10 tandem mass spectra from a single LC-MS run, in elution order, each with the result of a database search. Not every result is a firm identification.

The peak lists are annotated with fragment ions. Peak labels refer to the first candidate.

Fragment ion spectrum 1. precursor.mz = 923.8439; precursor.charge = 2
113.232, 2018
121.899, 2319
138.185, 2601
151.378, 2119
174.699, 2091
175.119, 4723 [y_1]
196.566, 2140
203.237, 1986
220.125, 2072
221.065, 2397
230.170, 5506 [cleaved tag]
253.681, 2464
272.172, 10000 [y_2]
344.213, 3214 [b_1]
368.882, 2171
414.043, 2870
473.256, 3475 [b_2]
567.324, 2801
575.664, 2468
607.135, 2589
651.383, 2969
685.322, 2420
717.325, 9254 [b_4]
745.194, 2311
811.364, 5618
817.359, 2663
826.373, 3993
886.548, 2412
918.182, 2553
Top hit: [+229.1629]-NEEDEGHSNS[+79.9663]S[+79.9663]PR
Estimated confidence: 45%
Not ruled out: [+229.1629]-NEEDEGHS[+79.9663]NSS[+79.9663]PR (prob. 40%)
Localization is not certain.
Protein: Heterogeneous nuclear ribonucleoprotein D0 (HNRNPD, Q14103)

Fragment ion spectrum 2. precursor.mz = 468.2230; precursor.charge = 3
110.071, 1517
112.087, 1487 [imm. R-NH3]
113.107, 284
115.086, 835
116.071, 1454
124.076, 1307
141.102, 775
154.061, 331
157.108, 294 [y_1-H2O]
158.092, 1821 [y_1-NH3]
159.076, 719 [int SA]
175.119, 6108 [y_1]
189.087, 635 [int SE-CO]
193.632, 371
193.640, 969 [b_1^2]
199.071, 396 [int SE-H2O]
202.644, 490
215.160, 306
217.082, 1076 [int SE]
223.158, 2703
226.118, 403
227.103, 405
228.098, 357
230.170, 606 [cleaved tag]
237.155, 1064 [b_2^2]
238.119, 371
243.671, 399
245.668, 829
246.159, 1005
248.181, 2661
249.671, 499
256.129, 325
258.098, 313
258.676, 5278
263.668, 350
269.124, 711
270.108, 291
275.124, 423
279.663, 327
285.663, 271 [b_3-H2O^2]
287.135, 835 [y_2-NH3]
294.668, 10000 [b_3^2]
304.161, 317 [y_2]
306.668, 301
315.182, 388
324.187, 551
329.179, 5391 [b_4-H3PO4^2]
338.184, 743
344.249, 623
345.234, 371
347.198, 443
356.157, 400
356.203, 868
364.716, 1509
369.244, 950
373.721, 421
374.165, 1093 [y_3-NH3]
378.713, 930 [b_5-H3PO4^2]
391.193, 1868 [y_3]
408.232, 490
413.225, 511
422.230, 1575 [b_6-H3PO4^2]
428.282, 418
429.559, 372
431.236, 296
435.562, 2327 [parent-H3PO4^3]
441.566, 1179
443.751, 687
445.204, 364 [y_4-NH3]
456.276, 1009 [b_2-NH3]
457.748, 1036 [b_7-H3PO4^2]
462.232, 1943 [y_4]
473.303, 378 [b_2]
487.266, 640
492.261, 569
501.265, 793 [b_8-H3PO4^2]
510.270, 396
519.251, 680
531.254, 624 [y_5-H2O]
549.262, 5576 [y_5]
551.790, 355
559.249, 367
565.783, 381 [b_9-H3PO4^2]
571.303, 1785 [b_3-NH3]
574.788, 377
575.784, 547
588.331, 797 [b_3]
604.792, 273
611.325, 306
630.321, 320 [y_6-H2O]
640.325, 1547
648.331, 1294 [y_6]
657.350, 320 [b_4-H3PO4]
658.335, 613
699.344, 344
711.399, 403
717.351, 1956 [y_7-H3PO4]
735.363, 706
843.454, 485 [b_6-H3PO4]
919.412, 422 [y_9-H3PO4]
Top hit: [+229.1629]-RSDS[+79.9663]VSASER
Estimated confidence: 99%
Not ruled out: none
Error: +1.4 ppm
Explained intensity: 57%
Backbone bonds with an ion: 9 of 9
Protein: 17S U2 SnRNP complex component HTATSF1 (HTATSF1, O43719)

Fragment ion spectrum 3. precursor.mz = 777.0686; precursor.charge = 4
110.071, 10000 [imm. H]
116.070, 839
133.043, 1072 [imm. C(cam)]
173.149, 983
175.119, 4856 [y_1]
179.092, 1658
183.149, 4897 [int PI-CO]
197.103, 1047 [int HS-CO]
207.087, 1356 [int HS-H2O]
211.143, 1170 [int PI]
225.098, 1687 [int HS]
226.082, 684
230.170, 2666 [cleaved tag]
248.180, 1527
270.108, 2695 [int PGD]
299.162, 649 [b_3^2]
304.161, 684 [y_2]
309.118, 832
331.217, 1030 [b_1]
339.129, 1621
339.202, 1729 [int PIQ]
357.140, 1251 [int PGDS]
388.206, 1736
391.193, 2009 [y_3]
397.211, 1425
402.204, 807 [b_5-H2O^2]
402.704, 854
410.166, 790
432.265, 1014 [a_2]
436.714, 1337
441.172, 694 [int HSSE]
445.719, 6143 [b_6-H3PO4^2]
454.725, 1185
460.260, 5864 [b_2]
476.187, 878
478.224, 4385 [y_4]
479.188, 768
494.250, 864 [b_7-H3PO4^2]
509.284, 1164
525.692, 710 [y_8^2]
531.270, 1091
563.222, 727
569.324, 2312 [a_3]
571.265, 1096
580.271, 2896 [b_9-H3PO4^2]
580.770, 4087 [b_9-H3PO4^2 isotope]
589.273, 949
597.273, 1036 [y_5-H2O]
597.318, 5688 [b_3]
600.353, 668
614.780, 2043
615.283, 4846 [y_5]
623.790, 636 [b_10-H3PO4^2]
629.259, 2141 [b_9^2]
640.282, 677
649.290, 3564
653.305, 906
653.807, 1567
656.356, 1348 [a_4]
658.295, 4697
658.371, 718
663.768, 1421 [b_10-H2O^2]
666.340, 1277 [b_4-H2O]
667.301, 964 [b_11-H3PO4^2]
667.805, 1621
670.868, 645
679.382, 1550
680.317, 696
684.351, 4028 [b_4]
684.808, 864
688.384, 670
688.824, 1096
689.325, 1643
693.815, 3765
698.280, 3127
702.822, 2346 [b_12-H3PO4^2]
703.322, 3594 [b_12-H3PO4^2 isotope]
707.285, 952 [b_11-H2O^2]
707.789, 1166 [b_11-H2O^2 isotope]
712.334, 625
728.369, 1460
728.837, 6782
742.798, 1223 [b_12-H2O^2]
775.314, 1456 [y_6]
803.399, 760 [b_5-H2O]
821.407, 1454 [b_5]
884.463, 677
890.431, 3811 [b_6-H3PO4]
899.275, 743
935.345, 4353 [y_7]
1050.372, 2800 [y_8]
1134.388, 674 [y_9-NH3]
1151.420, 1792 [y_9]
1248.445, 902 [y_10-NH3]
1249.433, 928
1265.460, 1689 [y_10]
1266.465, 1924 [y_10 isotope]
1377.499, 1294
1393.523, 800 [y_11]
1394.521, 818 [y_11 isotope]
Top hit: [+229.1629]-TEHSHS[+79.9663]PGDSSAPIQNTDC[+57.0215]C[+57.0215]HSSER
Estimated confidence: 99%
Not ruled out: none
Error: -3.2 ppm
Explained intensity: 66%
Backbone bonds with an ion: 17 of 24
Protein: Zinc finger protein Rlf (RLF, Q13129)

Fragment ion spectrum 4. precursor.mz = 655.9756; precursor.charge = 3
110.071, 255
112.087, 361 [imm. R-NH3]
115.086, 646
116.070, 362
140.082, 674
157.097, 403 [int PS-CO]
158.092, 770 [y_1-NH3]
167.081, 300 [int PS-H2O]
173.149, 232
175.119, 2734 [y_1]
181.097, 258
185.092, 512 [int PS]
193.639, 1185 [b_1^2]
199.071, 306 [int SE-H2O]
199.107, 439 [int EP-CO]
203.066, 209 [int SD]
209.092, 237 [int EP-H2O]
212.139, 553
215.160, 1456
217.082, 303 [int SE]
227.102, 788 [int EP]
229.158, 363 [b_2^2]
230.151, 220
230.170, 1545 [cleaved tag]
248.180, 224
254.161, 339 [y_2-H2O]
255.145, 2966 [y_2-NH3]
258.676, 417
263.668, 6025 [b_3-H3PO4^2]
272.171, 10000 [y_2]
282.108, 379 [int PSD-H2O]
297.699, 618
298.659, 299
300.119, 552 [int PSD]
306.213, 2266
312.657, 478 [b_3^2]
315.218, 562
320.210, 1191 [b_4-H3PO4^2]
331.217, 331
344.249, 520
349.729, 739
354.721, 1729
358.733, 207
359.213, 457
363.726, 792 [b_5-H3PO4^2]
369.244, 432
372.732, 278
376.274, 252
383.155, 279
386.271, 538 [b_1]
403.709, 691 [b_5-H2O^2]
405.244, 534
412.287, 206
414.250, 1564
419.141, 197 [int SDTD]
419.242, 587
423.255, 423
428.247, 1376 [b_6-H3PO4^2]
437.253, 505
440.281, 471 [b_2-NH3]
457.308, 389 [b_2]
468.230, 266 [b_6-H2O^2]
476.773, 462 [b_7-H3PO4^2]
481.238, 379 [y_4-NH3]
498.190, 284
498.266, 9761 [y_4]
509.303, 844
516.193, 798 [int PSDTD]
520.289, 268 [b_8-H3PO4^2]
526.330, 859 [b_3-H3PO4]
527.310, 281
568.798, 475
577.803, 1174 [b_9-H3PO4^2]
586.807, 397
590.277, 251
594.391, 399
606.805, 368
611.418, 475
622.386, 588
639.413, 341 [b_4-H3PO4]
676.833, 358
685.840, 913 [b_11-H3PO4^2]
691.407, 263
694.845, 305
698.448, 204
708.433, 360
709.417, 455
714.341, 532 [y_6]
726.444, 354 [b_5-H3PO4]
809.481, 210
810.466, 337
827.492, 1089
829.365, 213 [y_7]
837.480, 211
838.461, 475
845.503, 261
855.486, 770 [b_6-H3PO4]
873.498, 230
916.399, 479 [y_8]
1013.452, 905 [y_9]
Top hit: [+229.1629]-RAS[+79.9663]ISEPSDTDPEPR
Estimated confidence: 99%
Not ruled out: none
Error: +0.3 ppm
Explained intensity: 67%
Backbone bonds with an ion: 10 of 14
Protein: Serine/threonine-protein kinase 11-interacting protein (STK11IP, Q8N1F8)

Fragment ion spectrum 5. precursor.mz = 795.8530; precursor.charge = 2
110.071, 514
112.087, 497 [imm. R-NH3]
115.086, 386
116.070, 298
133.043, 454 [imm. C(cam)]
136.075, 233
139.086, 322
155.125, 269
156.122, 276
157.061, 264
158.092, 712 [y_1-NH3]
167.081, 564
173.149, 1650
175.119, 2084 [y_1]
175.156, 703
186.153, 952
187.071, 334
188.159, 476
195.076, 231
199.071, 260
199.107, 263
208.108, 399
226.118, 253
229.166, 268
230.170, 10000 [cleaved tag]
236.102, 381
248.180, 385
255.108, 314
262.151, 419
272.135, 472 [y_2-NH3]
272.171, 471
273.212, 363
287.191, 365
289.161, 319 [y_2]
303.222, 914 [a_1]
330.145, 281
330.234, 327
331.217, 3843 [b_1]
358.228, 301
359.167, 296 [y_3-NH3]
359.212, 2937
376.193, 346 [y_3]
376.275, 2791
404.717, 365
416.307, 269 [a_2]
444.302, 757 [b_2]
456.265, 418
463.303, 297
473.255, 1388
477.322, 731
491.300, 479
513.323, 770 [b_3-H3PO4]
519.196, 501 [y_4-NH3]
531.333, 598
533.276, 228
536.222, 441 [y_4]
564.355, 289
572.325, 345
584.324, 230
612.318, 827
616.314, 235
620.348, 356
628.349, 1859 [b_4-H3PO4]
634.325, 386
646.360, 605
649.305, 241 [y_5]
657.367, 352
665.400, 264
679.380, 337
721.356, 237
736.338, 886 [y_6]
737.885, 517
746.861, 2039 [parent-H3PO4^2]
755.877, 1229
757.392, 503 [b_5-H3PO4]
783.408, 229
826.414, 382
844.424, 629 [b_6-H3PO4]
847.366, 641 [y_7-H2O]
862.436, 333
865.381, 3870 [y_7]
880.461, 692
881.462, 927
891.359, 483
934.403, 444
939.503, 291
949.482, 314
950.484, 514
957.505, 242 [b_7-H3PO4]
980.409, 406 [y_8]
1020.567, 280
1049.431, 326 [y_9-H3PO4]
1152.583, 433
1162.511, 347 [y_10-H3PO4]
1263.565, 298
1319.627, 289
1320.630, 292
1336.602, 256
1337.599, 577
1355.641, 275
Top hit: [+229.1629]-TLS[+79.9663]DESIC[+57.0215]SNR
Estimated confidence: 99%
Not ruled out: none
Error: -2.8 ppm
Explained intensity: 49%
Backbone bonds with an ion: 10 of 10
Protein: Signal-induced proliferation-associated 1-like protein 2 (SIPA1L2, Q9P2F8)

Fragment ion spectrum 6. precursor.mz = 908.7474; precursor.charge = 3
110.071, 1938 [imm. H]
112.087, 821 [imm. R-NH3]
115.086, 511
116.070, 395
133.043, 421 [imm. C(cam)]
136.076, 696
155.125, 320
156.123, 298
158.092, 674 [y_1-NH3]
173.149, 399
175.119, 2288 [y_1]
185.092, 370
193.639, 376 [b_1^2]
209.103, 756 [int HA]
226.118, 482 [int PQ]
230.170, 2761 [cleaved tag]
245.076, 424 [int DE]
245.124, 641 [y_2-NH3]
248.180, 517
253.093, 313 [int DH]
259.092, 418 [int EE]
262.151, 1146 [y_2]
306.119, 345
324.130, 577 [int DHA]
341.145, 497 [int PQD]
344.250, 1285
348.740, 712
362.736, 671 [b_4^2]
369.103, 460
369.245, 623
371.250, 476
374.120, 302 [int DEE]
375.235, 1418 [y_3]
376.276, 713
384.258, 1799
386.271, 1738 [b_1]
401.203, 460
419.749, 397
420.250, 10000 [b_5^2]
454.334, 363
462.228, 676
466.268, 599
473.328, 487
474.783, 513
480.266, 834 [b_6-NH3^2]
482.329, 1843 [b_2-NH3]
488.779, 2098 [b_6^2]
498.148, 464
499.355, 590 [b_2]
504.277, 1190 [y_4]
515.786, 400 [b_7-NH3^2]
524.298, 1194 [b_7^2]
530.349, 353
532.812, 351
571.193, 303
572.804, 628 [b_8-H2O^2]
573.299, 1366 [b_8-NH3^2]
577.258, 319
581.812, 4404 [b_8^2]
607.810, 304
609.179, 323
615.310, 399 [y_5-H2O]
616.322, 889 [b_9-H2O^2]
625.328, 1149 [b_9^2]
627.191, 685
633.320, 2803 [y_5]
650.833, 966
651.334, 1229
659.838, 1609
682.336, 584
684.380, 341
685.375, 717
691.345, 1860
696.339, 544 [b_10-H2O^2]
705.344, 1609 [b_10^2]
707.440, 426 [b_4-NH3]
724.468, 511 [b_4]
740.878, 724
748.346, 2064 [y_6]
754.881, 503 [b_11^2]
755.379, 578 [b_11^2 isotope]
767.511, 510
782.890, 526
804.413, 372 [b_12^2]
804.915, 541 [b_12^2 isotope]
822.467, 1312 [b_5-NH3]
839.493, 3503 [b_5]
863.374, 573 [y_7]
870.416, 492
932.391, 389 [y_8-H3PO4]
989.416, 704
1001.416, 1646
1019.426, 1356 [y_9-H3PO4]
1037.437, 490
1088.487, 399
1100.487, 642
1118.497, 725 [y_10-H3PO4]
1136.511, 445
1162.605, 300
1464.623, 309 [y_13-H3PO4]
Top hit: [+229.1629]-RLPQDHADSC[+57.0215]VVSS[+79.9663]DDEELSR
Estimated confidence: 80%
Not ruled out: [+229.1629]-RLPQDHADSC[+57.0215]VVS[+79.9663]SDDEELSR (prob. 15%)
Localization is not certain.
Protein: E3 ubiquitin-protein ligase RNF4 (RNF4, P78317)

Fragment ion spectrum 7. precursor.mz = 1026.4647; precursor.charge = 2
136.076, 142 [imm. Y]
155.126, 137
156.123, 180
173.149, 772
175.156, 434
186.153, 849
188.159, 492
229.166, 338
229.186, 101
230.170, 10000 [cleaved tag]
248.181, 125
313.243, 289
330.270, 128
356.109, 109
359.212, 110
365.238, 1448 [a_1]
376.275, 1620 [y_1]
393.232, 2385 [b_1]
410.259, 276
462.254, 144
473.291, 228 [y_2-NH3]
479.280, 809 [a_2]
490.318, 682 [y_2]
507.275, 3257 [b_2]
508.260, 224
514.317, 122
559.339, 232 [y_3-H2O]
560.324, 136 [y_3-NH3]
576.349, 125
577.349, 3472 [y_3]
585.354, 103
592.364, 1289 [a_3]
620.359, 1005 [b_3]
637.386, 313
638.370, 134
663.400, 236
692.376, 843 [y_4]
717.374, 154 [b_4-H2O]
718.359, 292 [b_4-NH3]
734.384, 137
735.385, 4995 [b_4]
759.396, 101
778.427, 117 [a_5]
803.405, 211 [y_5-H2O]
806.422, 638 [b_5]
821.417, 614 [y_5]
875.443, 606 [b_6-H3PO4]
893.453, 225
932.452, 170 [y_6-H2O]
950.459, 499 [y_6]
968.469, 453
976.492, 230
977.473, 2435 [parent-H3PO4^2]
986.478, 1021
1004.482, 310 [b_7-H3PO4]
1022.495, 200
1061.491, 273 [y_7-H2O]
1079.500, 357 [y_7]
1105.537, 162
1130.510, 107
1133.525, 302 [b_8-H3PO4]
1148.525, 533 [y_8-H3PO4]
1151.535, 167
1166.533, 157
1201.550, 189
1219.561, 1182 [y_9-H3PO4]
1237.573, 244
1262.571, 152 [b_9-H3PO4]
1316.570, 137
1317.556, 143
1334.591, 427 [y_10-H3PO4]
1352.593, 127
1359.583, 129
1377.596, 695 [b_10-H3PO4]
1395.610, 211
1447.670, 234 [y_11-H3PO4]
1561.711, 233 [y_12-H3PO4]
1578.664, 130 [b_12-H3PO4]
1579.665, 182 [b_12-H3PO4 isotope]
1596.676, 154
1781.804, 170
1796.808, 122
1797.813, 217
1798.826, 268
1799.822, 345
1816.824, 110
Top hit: [+229.1629]-YNLDAS[+79.9663]EEEDSNK[+229.1629]
Estimated confidence: 99%
Not ruled out: none
Error: +0.5 ppm
Explained intensity: 79%
Backbone bonds with an ion: 12 of 12
Protein: Zinc finger Ran-binding domain-containing protein 2 (ZRANB2, O95218)

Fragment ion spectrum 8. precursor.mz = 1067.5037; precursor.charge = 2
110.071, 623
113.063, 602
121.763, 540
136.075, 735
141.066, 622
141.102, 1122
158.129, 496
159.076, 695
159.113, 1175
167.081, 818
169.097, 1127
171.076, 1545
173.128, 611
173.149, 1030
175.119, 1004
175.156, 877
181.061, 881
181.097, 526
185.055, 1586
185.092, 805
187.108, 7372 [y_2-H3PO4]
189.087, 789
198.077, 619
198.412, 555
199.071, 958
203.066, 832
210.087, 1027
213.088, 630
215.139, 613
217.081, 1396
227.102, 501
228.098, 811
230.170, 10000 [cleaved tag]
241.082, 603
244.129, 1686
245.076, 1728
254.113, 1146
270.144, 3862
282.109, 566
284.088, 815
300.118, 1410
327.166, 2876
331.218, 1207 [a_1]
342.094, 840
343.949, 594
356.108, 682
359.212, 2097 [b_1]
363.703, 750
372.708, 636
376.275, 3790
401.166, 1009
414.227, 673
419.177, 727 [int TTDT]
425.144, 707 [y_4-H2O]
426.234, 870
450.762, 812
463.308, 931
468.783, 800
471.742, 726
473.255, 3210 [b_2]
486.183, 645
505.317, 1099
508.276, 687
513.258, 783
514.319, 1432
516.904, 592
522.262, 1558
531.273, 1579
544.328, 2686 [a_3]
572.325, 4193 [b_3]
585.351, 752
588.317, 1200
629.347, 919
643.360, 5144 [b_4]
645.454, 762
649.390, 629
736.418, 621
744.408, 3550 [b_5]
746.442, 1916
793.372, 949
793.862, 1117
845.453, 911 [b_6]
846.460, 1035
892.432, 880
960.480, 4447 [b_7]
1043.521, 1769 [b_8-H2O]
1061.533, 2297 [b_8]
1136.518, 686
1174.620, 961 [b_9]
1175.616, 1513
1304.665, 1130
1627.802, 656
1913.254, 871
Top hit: [+229.1629]-ENVATTDTLESTTVGTS[+79.9663]V
Estimated confidence: 40%
Not ruled out: [+229.1629]-ENVATTDTLES[+79.9663]TTVGTSV (prob. 35%); [+229.1629]-ENVATTDTLEST[+79.9663]TVGTSV (prob. 10%); [+229.1629]-ENVATTDTLESTT[+79.9663]VGTSV (prob. 10%)
Localization is not certain.
Protein: Lysine--tRNA ligase (KARS1, Q15046)

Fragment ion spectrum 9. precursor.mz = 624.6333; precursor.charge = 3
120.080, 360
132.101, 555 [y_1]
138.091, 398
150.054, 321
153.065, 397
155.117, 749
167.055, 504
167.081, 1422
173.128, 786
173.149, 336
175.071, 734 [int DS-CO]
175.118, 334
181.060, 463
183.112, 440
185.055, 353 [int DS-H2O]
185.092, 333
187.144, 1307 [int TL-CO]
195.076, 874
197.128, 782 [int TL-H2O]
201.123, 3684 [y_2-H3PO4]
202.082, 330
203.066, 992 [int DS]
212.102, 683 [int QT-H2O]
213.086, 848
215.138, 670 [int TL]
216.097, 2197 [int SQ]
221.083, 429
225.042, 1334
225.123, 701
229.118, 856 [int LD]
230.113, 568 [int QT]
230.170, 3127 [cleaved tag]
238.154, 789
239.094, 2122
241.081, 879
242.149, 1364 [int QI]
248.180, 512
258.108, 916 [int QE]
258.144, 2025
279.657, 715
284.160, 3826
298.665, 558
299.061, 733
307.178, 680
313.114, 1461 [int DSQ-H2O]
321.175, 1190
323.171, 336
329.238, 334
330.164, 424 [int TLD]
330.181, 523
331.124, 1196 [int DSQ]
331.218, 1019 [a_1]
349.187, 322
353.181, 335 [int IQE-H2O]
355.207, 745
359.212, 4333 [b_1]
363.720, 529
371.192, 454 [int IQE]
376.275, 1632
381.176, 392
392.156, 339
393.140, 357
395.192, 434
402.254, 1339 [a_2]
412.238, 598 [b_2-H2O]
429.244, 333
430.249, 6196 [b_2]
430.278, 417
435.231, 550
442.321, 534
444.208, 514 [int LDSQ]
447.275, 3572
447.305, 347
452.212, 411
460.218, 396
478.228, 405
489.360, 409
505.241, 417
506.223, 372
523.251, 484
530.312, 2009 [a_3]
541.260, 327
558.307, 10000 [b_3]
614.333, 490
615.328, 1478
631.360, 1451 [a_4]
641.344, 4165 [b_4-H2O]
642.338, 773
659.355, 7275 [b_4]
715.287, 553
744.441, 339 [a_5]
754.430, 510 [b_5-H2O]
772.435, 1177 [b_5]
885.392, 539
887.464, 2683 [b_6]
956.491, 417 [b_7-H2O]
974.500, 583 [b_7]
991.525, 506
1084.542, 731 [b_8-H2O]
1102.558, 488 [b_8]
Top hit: [+229.1629]-EAQTLDSQIQETS[+79.9663]I
Estimated confidence: 90%
Not ruled out: [+229.1629]-EAQTLDSQIQET[+79.9663]SI (prob. 10%)
Localization is not certain.
Error: +0.9 ppm
Explained intensity: 61%
Backbone bonds with an ion: 9 of 13
Protein: Microtubule-associated protein 4 (MAP4, P27816)

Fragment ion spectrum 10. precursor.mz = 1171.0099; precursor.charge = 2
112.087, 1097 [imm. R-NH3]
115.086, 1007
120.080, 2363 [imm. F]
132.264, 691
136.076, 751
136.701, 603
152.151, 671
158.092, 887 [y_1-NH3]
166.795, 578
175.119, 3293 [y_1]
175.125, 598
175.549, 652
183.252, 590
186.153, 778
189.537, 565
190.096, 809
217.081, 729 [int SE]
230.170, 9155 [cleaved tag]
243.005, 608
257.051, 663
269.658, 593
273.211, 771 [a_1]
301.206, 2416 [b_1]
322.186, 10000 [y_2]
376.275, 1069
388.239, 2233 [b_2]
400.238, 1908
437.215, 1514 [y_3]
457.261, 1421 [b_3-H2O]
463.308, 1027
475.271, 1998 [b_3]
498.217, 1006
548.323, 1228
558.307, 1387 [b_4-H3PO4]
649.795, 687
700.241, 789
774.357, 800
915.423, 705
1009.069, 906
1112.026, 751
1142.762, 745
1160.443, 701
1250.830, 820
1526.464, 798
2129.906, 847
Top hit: [+229.1629]-ASST[+79.9663]PSSETQEEFVDDFR
Estimated confidence: 55%
Not ruled out: [+229.1629]-ASSTPS[+79.9663]SETQEEFVDDFR (prob. 10%); [+229.1629]-ASSTPSS[+79.9663]ETQEEFVDDFR (prob. 10%); [+229.1629]-ASSTPSSET[+79.9663]QEEFVDDFR (prob. 5%)
Localization is not certain.
Protein: CAP-Gly domain-containing linker protein 1 (CLIP1, P30622)

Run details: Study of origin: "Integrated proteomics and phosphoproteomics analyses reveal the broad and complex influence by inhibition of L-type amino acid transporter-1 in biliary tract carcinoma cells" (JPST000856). In terms of species, the sample is from Homo sapiens. The sample: strain: KKU-055; material: biliary tract cancer cells; extract: IMAC phosphopeptide enrichment. Protease for the digest: trypsin. These spectra were measured on Q Exactive.